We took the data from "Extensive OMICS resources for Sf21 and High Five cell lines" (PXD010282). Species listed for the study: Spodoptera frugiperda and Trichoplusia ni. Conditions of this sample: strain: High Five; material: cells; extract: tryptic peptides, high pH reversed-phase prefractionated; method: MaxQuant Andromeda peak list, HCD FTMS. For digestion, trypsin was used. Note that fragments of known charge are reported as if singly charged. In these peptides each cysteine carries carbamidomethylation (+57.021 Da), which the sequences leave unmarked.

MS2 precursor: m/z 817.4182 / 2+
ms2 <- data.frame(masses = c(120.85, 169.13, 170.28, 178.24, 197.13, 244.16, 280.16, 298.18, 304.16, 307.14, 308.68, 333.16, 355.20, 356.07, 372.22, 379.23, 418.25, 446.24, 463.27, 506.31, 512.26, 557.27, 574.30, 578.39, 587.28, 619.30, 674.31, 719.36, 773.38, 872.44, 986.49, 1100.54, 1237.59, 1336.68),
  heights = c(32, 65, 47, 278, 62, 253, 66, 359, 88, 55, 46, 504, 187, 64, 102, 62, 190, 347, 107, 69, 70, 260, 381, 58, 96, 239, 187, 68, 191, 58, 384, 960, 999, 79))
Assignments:
- y2, 304.16
- y5, 587.28
- y6, 674.31
- y7, 773.38
- y8, 872.44
- y9, 986.49
- y10, 1100.54
- y11, 1237.59
- y11++, 619.30
- y12, 1336.68
- y13++, 719.36
- b2, 197.13
- b3, 298.18
- b3-H2O, 280.16
- b4-H2O, 379.23
- a2, 169.13
Candidate sequences:
1) PVTVHNNVVSGPEER [secure, 99%]
Modified residues: none
Calculated monoisotopic mass: 1632.8220 Da
Share of listed intensity explained: 57%
Bond coverage: 10 of 14
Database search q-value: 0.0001
Protein match: Luciferin 4-monooxygenase (LOC113504704, A0A7E5WQI4)
Protein positions: 2-16
Species: Trichoplusia ni
Neutral mass: 1632.822 Da